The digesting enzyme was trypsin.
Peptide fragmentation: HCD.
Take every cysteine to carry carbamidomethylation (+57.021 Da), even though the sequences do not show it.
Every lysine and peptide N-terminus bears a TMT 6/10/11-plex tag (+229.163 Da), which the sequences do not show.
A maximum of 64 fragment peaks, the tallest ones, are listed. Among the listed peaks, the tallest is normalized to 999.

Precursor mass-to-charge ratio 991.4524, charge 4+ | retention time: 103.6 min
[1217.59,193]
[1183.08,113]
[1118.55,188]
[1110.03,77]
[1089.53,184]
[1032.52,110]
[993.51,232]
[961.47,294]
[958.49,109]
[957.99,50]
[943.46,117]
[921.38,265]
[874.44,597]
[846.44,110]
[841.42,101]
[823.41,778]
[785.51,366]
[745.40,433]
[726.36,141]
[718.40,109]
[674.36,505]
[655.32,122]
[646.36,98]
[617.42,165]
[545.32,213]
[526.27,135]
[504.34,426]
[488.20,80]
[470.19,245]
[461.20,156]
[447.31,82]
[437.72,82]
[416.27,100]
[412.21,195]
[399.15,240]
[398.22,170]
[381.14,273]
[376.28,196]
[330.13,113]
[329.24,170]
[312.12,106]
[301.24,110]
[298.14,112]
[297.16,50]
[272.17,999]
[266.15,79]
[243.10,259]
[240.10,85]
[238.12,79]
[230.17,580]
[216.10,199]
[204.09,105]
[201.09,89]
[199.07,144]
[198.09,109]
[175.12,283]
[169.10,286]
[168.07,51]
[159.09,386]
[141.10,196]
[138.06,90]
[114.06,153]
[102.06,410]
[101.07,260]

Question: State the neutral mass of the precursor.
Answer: 3961.780 Da, obtained as 4 × (m/z − 1.00728).

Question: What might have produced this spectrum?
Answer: VSEEAESQQWDTSKGDQVS[+79.9663]QNGLPAEQGS[+79.9663]PR, 95%

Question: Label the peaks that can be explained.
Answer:
m/z 175.12: y1
m/z 272.17: y2
m/z 921.38: y8
m/z 461.20: y8^2
m/z 329.24: b1
m/z 416.27: b2
m/z 545.32: b3
m/z 674.36: b4
m/z 745.40: b5
m/z 874.44: b6
m/z 961.47: b7
m/z 1089.53: b8
m/z 1217.59: b9
m/z 1032.52: b14^2
m/z 1118.55: b16^2
m/z 398.22: y4-98
m/z 526.27: y5-98
m/z 655.32: y6-98
m/z 726.36: y7-98
m/z 823.41: y8-98
m/z 412.21: y8-98^2
m/z 993.51: y10-98
m/z 943.46: b7-18
m/z 1110.03: b16-17^2
m/z 301.24: a1
m/z 646.36: a4
m/z 846.44: a6
m/z 141.10: internal-PA-28
m/z 169.10: internal-PA
m/z 198.09: internal-SQ-18
m/z 201.09: internal-EA
m/z 216.10: internal-SQ
m/z 298.14: internal-PAE
m/z 312.12: internal-EEA-18
m/z 330.13: internal-EEA
m/z 101.07: imm Q
m/z 102.06: imm E
m/z 159.09: imm W
m/z 230.17: intact tag